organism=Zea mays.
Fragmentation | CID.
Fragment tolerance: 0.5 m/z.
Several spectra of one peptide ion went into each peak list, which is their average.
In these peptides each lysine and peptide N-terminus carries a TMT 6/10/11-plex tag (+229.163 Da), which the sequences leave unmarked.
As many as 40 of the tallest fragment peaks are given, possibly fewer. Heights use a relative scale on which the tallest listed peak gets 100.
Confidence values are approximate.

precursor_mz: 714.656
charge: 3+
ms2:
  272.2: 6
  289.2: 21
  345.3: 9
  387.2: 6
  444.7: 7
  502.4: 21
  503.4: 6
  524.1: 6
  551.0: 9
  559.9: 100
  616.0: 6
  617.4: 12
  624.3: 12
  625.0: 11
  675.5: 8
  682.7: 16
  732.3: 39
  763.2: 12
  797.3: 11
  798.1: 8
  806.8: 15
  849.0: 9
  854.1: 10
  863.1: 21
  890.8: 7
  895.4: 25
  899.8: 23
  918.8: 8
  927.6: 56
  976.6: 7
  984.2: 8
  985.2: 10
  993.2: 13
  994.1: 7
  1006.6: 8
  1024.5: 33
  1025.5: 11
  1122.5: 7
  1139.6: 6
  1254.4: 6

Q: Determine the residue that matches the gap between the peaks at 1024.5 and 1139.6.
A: The gap amounts to 115.1; the matching residue is aspartate (D) at residue mass 115.0.

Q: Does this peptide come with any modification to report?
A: None.

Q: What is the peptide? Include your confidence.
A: DSANDRDDEYGGSLENR
Reliability: 0.99
Not ruled out: n/a

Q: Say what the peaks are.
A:
mz,ion
272.2,y2-NH3
289.2,y2
345.3,b1
444.7,b6(2+)
502.4,b7(2+)
551.0,b8-H2O(2+)
559.9,b8(2+)
617.4,b4
624.3,b9(2+)
675.5,y6
732.3,y7 or b5
763.2,b12(2+) or y13(2+)
797.3,b13-H2O(2+)
806.8,b13(2+)
854.1,b14-H2O(2+)
863.1,b14(2+)
895.4,y8
899.8,y16(2+)
927.6,b15(2+)
984.2,b16(2+)
1006.6,y9-H2O
1024.5,y9
1025.5,y9+i
1122.5,y10-NH3
1139.6,y10
1254.4,y11

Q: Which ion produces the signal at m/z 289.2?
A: It is y2 at m/z 289.2: the last 2 residues (NR), charge 1+.

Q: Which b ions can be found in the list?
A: b1, b4, b6, b7, b8, b9, b13, b14, b15 and b16.

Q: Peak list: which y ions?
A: y2, y6, y8, y9, y10, y11 and y16.